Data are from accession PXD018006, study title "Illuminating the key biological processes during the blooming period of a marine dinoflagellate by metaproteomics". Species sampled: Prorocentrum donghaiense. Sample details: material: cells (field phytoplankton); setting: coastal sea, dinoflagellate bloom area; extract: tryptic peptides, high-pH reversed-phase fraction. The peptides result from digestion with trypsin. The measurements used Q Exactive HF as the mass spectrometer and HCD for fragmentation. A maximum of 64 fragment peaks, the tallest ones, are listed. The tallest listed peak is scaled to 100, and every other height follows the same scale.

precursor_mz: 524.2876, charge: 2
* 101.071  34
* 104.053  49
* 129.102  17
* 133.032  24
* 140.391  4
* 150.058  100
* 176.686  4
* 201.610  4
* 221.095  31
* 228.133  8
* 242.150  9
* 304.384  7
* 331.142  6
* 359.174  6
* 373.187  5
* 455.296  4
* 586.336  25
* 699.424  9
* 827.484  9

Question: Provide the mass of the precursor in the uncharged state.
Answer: 1046.561 Da. Working: subtract the proton mass 1.00728 from the m/z, then multiply by 2.

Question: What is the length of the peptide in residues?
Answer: 9 residues.

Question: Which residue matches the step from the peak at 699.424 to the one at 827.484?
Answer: The step is 128.060; glutamine (Q) has residue mass 128.059 and matches it.

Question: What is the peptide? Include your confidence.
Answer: KVVQMLQAM
Certainty: 0.99

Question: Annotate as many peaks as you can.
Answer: {"150.058": "y(1)", "221.095": "y(2)", "455.296": "b(4)", "586.336": "b(5)", "699.424": "b(6)", "827.484": "b(7)", "331.142": "y(3)-H2O", "228.133": "int(VQ)", "242.150": "int(LQ)", "359.174": "int(VQM)", "373.187": "int(QML)", "101.071": "imm Q", "104.053": "imm M"}

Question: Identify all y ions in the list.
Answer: y1 and y2.

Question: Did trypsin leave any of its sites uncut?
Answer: Total missed: 1 (after K1).

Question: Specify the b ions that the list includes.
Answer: b4, b5, b6 and b7.

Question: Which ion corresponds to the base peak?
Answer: The ion y(1) gives the peak at m/z 150.058; it corresponds to the last residue (M), charge 1+.